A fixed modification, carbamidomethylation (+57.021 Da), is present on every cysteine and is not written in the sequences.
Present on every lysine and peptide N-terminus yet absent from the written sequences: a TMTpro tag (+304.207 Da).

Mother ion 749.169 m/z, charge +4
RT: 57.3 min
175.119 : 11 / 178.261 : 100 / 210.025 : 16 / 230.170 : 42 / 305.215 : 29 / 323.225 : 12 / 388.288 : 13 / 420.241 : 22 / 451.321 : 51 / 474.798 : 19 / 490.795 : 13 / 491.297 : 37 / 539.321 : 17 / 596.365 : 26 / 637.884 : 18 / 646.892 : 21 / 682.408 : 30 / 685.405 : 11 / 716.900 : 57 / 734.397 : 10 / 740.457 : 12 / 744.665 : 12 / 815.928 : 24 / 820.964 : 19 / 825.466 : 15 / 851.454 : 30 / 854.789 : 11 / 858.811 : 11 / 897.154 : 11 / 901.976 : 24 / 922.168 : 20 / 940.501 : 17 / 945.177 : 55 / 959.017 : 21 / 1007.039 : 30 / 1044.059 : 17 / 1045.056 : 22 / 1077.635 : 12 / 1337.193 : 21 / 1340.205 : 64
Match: DKEPLTAYNFEEQVNRK 0.99
Modified residues: only the fixed ones; Chemical formula: C115[13C]21H216N28[15N]6O40; Calculated mass: 2992.6440 Da; Intensity explained: 46%; From protein: Multiple inositol polyphosphate phosphatase 1 (Minpp1, Q9Z2L6); Location: 380-396; Protein's organism: Mus musculus; Precursor neutral mass: 2992.647 Da
Assignments:
175.119 : 11 = ? / 178.261 : 100 = ? / 210.025 : 16 = ? / 230.170 : 42 = ? / 305.215 : 29 = whole tag / 323.225 : 12 = ? / 388.288 : 13 = ? / 420.241 : 22 = b1 / 451.321 : 51 = y1 / 474.798 : 19 = y5^2 / 490.795 : 13 = ? / 491.297 : 37 = b3^2 / 539.321 : 17 = y6^2 / 596.365 : 26 = b5^2 / 637.884 : 18 = b6-H2O^2 / 646.892 : 21 = b6^2 / 682.408 : 30 = b7^2 / 685.405 : 11 = ? / 716.900 : 57 = ? / 734.397 : 10 = y9^2 / 740.457 : 12 = ? / 744.665 : 12 = p-H2O^4 / 815.928 : 24 = y10^2 / 820.964 : 19 = b9^2 / 825.466 : 15 = ? / 851.454 : 30 = y11^2 / 854.789 : 11 = ? / 858.811 : 11 = y16^3 / 897.154 : 11 = ? / 901.976 : 24 = y12^2 / 922.168 : 20 = ? / 940.501 : 17 = ? / 945.177 : 55 = ? / 959.017 : 21 = b11^2 / 1007.039 : 30 = y14^2 / 1044.059 : 17 = ? / 1045.056 : 22 = ? / 1077.635 : 12 = y6 / 1337.193 : 21 = ? / 1340.205 : 64 = ?

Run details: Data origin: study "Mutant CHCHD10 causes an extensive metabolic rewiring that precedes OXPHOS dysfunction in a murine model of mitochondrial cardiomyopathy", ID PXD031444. This sample is of Mus musculus origin. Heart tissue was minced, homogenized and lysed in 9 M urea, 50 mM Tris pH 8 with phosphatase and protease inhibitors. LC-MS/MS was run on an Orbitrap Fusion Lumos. Recorded for this sample: material: heart. Proteins were cut into peptides with trypsin. Mass spectrometer: Orbitrap Fusion Lumos. Fragmentation method: HCD.